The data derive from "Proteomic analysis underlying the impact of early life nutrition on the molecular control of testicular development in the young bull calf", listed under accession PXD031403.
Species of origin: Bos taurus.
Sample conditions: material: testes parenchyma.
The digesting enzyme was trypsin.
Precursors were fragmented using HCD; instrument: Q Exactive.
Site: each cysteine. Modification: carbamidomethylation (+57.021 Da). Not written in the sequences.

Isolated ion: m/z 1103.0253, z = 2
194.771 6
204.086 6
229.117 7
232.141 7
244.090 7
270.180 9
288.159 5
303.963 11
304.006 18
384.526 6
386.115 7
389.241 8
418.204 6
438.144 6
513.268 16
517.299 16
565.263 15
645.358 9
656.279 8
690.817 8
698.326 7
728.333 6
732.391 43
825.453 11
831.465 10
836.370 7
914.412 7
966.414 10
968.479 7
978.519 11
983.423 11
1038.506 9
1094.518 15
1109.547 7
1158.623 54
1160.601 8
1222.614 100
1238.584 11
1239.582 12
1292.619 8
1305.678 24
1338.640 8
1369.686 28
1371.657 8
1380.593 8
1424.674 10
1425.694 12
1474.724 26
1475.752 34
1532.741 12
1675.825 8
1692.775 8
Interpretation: LGVENCYFPM[Oxidation]FVSQGALEK, 99%
Formula: C99H149N23O30S2 | Error: +3.6 ppm | Explained intensity: 54% | Backbone bonds with an ion: 11 of 18 | Source protein: Bifunctional glutamate/proline--tRNA ligase (EPRS1, A0AAA9TMZ2) | Location: 1077-1095 | Precursor neutral mass: 2204.036 Da
Fragment annotation:
* 229.117 = VE internal
* 270.180 = b3
* 389.241 = y3
* 438.144 = NCY internal
* 513.268 = b5
* 517.299 = y5
* 645.358 = y6
* 656.279 = b6-17
* 732.391 = y7
* 831.465 = y8
* 836.370 = b7
* 966.414 = b8-17
* 978.519 = y9
* 983.423 = b8
* 1094.518 = p-17^2
* 1158.623 = y11-64
* 1222.614 = y11
* 1369.686 = y12
* 1532.741 = y13
* 1692.775 = y14